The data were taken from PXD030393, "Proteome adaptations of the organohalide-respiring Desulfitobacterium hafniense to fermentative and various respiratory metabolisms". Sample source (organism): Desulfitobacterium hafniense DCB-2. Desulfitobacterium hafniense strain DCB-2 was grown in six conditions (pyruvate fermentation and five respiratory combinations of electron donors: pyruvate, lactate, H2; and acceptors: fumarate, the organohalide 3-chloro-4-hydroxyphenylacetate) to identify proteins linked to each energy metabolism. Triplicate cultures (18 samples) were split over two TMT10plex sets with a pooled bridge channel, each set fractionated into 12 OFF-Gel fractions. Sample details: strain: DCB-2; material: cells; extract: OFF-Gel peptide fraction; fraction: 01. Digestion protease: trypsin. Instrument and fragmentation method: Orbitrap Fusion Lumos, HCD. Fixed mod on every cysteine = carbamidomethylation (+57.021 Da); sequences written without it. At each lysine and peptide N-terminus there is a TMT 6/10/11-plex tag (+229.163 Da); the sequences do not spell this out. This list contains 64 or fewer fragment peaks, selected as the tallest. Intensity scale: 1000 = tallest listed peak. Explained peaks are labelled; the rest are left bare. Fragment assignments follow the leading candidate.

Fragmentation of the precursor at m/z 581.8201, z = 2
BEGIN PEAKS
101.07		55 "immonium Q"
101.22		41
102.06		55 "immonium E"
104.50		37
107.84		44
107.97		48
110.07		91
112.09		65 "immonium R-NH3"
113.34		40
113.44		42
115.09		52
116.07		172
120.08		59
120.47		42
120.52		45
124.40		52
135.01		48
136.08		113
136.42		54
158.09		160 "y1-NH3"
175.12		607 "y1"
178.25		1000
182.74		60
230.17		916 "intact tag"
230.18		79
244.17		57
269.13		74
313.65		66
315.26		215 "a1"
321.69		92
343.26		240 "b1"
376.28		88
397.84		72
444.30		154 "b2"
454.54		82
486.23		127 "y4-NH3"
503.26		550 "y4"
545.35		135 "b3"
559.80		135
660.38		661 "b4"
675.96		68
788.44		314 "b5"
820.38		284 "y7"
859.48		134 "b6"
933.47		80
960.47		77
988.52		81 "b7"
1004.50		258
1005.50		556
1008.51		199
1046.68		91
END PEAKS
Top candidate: ITTDQAER
Est. probability: 0.99
Lower-ranked matches: none found
Molecular formula: C45[13C]4H84N13[15N]O18; Calculated mass: 1161.6193 Da; Backbone bonds with an ion: 7 of 7; From protein: Peptide chain release factor 1 (prfA, B8FZ76); Protein's organism: Desulfitobacterium hafniense; Neutral mass: 1161.626 Da; Order not fixed by the main ion series: none